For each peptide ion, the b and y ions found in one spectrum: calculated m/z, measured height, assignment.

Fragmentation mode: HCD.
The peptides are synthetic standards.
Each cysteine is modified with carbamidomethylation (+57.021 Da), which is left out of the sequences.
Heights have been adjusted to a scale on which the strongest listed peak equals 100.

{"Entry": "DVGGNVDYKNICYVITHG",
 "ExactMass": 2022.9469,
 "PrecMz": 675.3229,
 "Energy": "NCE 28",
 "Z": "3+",
 "m_z": [213.098, 215.103, 272.124, 314.146, 329.146, 425.200, 427.230, 443.188, 526.298, 542.257, 602.811, 684.342, 689.362, 741.856, 791.390, 799.369, 848.412, 849.392, 876.922, 905.433, 906.435, 1076.519],
 "relInt": [18, 31, 4, 16, 4, 2, 12, 7, 11, 5, 6, 11, 12, 24, 12, 11, 11, 18, 11, 100, 28, 6],
 "ann": ["y2+", "b2+", "b3+", "y3+", "b4+", "y7++", "y4+", "b5+", "y5+", "b6+", "y10++", "y11++", "y6+", "y12++", "y13++", "b14++", "y14++", "y7+", "y15++", "y16++", "b16++", "y9+"]}

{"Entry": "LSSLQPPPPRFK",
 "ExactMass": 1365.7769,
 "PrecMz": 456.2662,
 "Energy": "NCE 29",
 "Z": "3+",
 "m_z": [147.113, 201.123, 288.155, 322.698, 371.224, 419.750, 483.780, 529.298, 583.838, 627.354, 644.388, 741.441, 838.493],
 "relInt": [20, 29, 8, 4, 13, 100, 4, 9, 18, 29, 21, 23, 57],
 "ann": ["y1+", "b2+", "b3+", "y5++", "y6++", "y7++", "y8++", "b5+", "y10++", "y11++", "y5+", "y6+", "y7+"]}

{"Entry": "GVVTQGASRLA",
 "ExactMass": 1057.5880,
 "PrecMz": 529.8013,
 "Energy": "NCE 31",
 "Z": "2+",
 "m_z": [157.097, 203.139, 256.166, 351.698, 357.213, 359.240, 402.222, 428.735, 446.272, 451.756, 485.272, 485.277, 517.309, 574.331, 613.330, 702.389, 803.437, 856.464, 902.505],
 "relInt": [19, 3, 18, 4, 11, 3, 7, 1, 12, 1, 2, 2, 13, 100, 1, 53, 82, 5, 21],
 "ann": ["b2+", "y2+", "b3+", "y7++", "b4+", "y3+", "y8++", "b9++", "y4+", "y9++", "b5+", "b10++", "y5+", "y6+", "b7+", "y7+", "y8+", "b9+", "y9+"]}

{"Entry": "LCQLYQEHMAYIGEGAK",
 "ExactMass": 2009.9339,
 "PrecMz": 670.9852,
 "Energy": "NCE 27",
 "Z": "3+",
 "m_z": [147.113, 274.122, 275.171, 402.181, 461.235, 515.265, 538.763, 574.320, 603.285, 667.314, 719.318, 737.383, 748.846, 775.860, 804.371, 805.388, 806.387, 808.420, 869.417, 939.460, 949.432, 1076.519, 1205.562, 1333.620, 1496.684],
 "relInt": [23, 69, 13, 33, 28, 9, 9, 12, 9, 19, 6, 17, 78, 12, 6, 86, 26, 26, 100, 24, 68, 13, 11, 8, 6],
 "ann": ["y1+", "b2+", "y3+", "b3+", "y5+", "b4+", "y10++", "y6+", "y11++", "y12++", "b11++", "y7+", "y13++", "b12++", "b13++", "y14++", "b6+", "y8+", "y15++", "y9+", "y16++", "y10+", "y11+", "y12+", "y13+"]}

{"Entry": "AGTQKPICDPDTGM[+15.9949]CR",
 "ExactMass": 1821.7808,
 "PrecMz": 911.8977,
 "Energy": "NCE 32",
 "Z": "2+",
 "m_z": [230.114, 358.172, 486.267, 640.254, 733.315, 852.334, 971.461, 1337.528, 1465.623],
 "relInt": [43, 33, 18, 35, 21, 93, 24, 100, 20],
 "ann": ["b3+", "b4+", "b5+", "y5+", "y12++", "y7+", "b9+", "y11+", "y12+"]}

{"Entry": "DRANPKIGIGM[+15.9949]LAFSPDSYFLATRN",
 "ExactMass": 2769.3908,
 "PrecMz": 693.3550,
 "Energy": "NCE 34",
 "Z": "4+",
 "m_z": [133.061, 272.135, 287.669, 289.162, 361.203, 390.210, 390.541, 398.227, 428.236, 451.915, 457.215, 461.247, 511.791, 529.949, 554.268, 574.331, 585.308, 592.291, 629.652, 641.850, 677.369, 682.363, 721.399, 750.903, 794.419, 795.447, 842.946, 852.469, 884.462, 900.459, 943.975, 965.553, 971.495, 1025.507, 1086.521, 1157.599, 1183.574],
 "relInt": [43, 11, 4, 7, 6, 34, 5, 3, 3, 6, 51, 100, 9, 5, 4, 90, 25, 9, 2, 15, 20, 8, 67, 13, 25, 16, 3, 4, 9, 16, 16, 4, 11, 8, 5, 3, 7],
 "ann": ["y1+", "b2+", "y5++", "y2+", "y6++", "y3+", "b11+++", "b7++", "b12+++", "b13+++", "b4+", "y4+", "b10++", "b15+++", "b5+", "y5+", "b11++", "y10++", "b18+++", "b12++", "b13++", "b6+", "y6+", "b14++", "b15++", "b7+", "b16++", "b8+", "y7+", "b17++", "b18++", "b9+", "y8+", "b19++", "y9+", "y21++", "y10+"]}

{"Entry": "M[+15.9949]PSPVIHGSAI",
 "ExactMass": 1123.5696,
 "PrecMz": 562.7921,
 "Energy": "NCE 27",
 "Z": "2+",
 "m_z": [132.102, 203.139, 245.095, 290.171, 332.127, 347.193, 389.699, 397.232, 418.210, 440.748, 461.726, 484.251, 489.274, 497.245, 528.249, 597.336, 641.333, 696.404, 778.392, 793.457, 835.413, 880.489, 922.445, 977.541, 993.482],
 "relInt": [18, 13, 88, 2, 33, 5, 9, 9, 11, 13, 37, 35, 15, 46, 5, 20, 12, 7, 12, 100, 2, 43, 3, 26, 4],
 "ann": ["y1+", "y2+", "b2+", "y3+", "b3+", "y4+", "b7++", "y8++", "b8++", "y9++", "b9++", "y5+", "y10++", "b10++", "b5+", "y6+", "b6+", "y7+", "b7+", "y8+", "b8+", "y9+", "b9+", "y10+", "b10+"]}

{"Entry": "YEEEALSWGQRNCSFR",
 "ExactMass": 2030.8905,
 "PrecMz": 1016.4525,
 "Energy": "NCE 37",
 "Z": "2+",
 "m_z": [175.119, 293.113, 422.156, 551.198, 569.250, 605.780, 622.235, 649.296, 683.293, 705.838, 741.357, 805.878, 870.400, 1193.511],
 "relInt": [61, 100, 36, 23, 10, 19, 12, 18, 33, 12, 30, 26, 38, 60],
 "ann": ["y1+", "b2+", "b3+", "b4+", "y4+", "y9++", "b5+", "y10++", "y5+", "y11++", "y12++", "y13++", "y14++", "b10+"]}

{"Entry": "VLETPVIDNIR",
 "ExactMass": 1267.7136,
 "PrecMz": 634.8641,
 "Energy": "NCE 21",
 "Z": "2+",
 "m_z": [175.119, 213.160, 288.203, 342.202, 402.246, 413.743, 443.250, 464.267, 517.273, 528.788, 540.303, 585.330, 630.357, 639.371, 729.425, 752.455, 826.478, 867.482, 927.526, 981.525, 1056.568, 1094.609, 1169.652],
 "relInt": [1, 45, 1, 22, 2, 23, 44, 15, 9, 9, 1, 7, 8, 3, 3, 2, 100, 1, 27, 1, 36, 1, 1],
 "ann": ["y1+", "b2+", "y2+", "b3+", "y3+", "y7++", "b4+", "y8++", "y4+", "y9++", "b5+", "y10++", "y5+", "b6+", "y6+", "b7+", "y7+", "b8+", "y8+", "b9+", "y9+", "b10+", "y10+"]}

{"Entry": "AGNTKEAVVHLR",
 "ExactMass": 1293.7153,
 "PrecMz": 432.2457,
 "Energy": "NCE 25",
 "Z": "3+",
 "m_z": [129.066, 175.119, 213.135, 243.109, 262.669, 288.203, 312.203, 336.669, 344.156, 347.722, 386.203, 412.243, 425.262, 472.251, 476.290, 504.267, 524.330, 526.814, 583.836, 601.294, 612.346, 623.399, 672.331, 694.436, 771.400, 823.478, 870.468],
 "relInt": [12, 11, 35, 5, 36, 23, 8, 6, 2, 11, 3, 8, 100, 3, 22, 8, 70, 22, 27, 11, 39, 13, 47, 9, 53, 18, 13],
 "ann": ["b2+", "y1+", "y3++", "b3+", "y4++", "y2+", "y5++", "b7++", "b4+", "y6++", "b8++", "y7++", "y3+", "b5+", "y8++", "b10++", "y4+", "y9++", "y10++", "b6+", "y11++", "y5+", "b7+", "y6+", "b8+", "y7+", "b9+"]}

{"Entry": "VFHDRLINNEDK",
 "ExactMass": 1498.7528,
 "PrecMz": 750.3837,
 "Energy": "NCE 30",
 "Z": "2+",
 "m_z": [147.113, 247.144, 262.140, 384.203, 391.182, 498.275, 499.230, 505.225, 555.296, 619.268, 619.817, 627.315, 655.331, 677.331, 700.849, 732.352, 768.415, 845.436, 881.499, 995.542, 1001.537, 1109.585, 1116.564, 1238.628, 1253.623, 1353.655],
 "relInt": [42, 6, 72, 24, 16, 14, 19, 24, 16, 49, 25, 100, 18, 53, 44, 24, 15, 8, 51, 22, 22, 27, 20, 54, 19, 36],
 "ann": ["y1+", "b2+", "y2+", "b3+", "y3+", "b8++", "b4+", "y4+", "b9++", "y5+", "b10++", "y10++", "b5+", "b11++", "y11++", "y6+", "b6+", "y7+", "b7+", "b8+", "y8+", "b9+", "y9+", "b10+", "y10+", "b11+"]}

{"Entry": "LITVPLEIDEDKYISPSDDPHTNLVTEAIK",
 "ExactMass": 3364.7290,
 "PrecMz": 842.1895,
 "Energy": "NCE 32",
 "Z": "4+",
 "m_z": [147.113, 227.175, 260.197, 328.223, 331.234, 427.292, 460.277, 561.324, 563.317, 611.843, 660.393, 669.357, 770.386, 773.477, 791.392, 818.912, 862.429, 867.429, 887.520, 918.971, 969.494, 980.489, 988.567, 1000.502, 1013.512, 1047.194, 1064.550, 1122.063, 1125.626, 1186.584, 1222.679, 1244.098, 1300.640, 1365.161, 1421.703, 1470.230, 1636.818, 1723.850],
 "relInt": [13, 43, 7, 28, 7, 2, 2, 7, 13, 100, 2, 5, 2, 2, 3, 18, 20, 3, 6, 4, 2, 66, 15, 6, 5, 5, 6, 2, 3, 2, 13, 4, 2, 3, 2, 6, 5, 5],
 "ann": ["y1+", "b2+", "y2+", "b3+", "y3+", "b4+", "y4+", "y5+", "y10++", "y11++", "y6+", "y12++", "y14++", "y7+", "y21+++", "y15++", "y16++", "y23+++", "y8+", "y17++", "b26+++", "y26+++", "y9+", "y18++", "y27+++", "y28+++", "y19++", "y20++", "y10+", "y21++", "y11+", "y22++", "y23++", "y24++", "y25++", "y26++", "y15+", "y16+"]}

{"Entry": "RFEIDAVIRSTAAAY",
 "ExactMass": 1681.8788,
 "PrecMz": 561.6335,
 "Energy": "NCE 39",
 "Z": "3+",
 "m_z": [182.081, 253.118, 304.177, 331.169, 416.222, 433.219, 472.764, 546.303, 550.814, 594.330, 644.854, 661.330, 680.373, 715.891, 732.367, 751.410, 831.436, 852.457, 944.520, 951.526],
 "relInt": [100, 18, 3, 1, 2, 6, 1, 3, 7, 2, 15, 27, 41, 58, 10, 19, 14, 2, 5, 2],
 "ann": ["y1+", "y2+", "b2+", "b5++", "b7++", "b3+", "b8++", "b4+", "b9++", "b10++", "b11++", "b5+", "b12++", "b13++", "b6+", "b14++", "b7+", "y8+", "b8+", "y9+"]}